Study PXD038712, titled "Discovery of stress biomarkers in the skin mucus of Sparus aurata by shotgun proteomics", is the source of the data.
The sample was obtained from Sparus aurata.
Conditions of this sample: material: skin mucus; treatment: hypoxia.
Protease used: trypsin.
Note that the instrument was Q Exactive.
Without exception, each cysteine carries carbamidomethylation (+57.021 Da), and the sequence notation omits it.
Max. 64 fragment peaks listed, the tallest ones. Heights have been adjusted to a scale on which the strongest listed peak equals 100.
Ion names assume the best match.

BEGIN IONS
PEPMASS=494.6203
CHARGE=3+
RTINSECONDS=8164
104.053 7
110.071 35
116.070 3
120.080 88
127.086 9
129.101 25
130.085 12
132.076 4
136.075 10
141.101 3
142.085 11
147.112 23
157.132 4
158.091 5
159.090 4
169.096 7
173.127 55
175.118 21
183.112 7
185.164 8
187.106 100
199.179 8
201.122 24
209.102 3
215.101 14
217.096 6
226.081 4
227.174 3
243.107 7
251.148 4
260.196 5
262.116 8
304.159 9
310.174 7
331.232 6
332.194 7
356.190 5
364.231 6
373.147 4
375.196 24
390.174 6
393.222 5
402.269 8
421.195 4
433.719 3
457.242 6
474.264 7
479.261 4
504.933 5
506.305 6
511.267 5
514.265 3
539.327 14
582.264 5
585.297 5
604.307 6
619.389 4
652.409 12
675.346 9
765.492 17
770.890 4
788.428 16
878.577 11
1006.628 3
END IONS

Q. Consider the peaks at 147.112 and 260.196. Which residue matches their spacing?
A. Observed difference: 113.084. Matching residue: leucine or isoleucine (L/I). Residue mass: 113.084.

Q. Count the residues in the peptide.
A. The peptide has 13 residues.

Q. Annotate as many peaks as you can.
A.
110.071	immonium H
120.080	immonium F
129.101	y1-H2O
130.085	y1-NH3
147.112	y1
187.106	a2
199.179	int(LL-CO)
209.102	int(HA)
215.101	b2
227.174	int(LL)
243.107	int(NQ)
251.148	int(IH)
260.196	y2
262.116	int(FN)
331.232	y3
356.190	int(NQL)
364.231	int(LIH)
390.174	int(FNQ)
393.222	int(IHAA)
402.269	y4
539.327	y5
652.409	y6
765.492	y7
878.577	y8
1006.628	y9

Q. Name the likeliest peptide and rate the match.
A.
1. DVFNQLLIHAALK - 99%

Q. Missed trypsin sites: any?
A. No, none.